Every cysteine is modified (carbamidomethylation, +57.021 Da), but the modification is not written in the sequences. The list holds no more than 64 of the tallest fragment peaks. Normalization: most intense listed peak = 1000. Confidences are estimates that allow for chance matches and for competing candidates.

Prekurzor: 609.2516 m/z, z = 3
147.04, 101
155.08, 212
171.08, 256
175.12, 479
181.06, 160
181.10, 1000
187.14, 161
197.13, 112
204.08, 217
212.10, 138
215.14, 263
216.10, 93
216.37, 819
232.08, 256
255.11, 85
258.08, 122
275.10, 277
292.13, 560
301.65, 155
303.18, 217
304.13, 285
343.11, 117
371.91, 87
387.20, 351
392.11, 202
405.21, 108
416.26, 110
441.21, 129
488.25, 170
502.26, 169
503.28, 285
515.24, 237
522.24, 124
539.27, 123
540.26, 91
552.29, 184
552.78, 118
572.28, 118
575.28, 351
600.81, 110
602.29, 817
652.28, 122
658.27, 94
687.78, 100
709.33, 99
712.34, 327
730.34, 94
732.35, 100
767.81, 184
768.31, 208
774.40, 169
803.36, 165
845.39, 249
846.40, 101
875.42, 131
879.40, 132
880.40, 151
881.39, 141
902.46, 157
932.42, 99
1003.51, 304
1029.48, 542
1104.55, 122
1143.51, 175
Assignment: YQCACNPGYHSTPDR (99%)
PTMs: only the fixed ones
Molecular formula: C75H108N24O26S2
Calculated monoisotopic mass: 1824.7308 Da
From protein: Fibrillin-1 (FBN1, P98133)
Position in protein: 1178-1192
Species: Bos taurus
Measured neutral mass: 1824.733 Da
Residues the ladder does not order: Y1-Q2, C3-A4, G8-Y9, P13-D14
Assigned peaks:
292.13  b2
1029.48  y9
175.12  y1
387.20  y3
575.28  y5
712.34  y6
275.10  b2-NH3
515.24  y9(2+)
768.31  y13(2+) M+1
392.11  int CAC
767.81  y13(2+)
1143.51  y10
488.25  y4
652.28  y11(2+)
932.42  y8

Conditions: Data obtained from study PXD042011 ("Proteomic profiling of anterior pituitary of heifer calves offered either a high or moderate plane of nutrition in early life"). The sample under study is from Bos taurus. Frozen pituitary tissue was bead-homogenised and the protein extracted, then digested with the PreOmics iST kit. Label-free LC-MS/MS used an M-Class UPLC coupled to a Q Exactive HF-X in random order. Proteins were quantified with MaxQuant. Sample details: material: anterior pituitary; time: 21 weeks of age. The enzyme used for digestion was trypsin. The spectra were recorded with HCD fragmentation.